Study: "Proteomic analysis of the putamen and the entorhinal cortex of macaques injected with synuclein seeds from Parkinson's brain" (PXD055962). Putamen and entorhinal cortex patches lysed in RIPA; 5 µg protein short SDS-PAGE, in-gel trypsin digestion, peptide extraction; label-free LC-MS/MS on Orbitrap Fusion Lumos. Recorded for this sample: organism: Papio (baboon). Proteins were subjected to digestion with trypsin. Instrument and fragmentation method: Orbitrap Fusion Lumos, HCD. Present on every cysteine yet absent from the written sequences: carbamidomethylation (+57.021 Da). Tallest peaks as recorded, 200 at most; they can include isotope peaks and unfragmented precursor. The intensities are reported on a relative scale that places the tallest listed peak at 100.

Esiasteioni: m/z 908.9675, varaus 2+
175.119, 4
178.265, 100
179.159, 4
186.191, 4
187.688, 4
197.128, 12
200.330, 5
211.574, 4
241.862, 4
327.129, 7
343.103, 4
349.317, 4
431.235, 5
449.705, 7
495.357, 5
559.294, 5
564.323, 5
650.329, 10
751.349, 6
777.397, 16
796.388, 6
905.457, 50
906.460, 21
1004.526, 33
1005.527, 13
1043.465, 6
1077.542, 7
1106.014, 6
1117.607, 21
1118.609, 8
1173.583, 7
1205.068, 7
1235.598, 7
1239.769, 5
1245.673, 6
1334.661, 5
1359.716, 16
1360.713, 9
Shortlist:
- ENTLNQLVGAAFGAAGQR (confidence 99%)
Calculated mass: 1815.9228 Da | Error: -1.3 ppm | Explained intensity: 49% | Bond coverage: 9 of 17 | Protein match: Methylmalonate-semialdehyde/malonate-semialdehyde dehydrogenase [acylating], mitochondrial (ALDH6A1, A0A8I5R9H7) | Position in protein: 301-318 | Residues whose order the peaks leave open: E1-L4, G9-A10, A11-F12, G13-A14, A15-Q17
Matched peaks: y_10 905.457, y_11 1004.526, y_10+i 906.460, y_12 1117.607, y_14 1359.716, y_8 777.397, y_11+i 1005.527, y_14+i 1360.713, y_12+i 1118.609, b_3-H2O 327.129, y_13 1245.673, b_7-NH3 796.388, y_4 431.235, y_6 559.294, y_1 175.119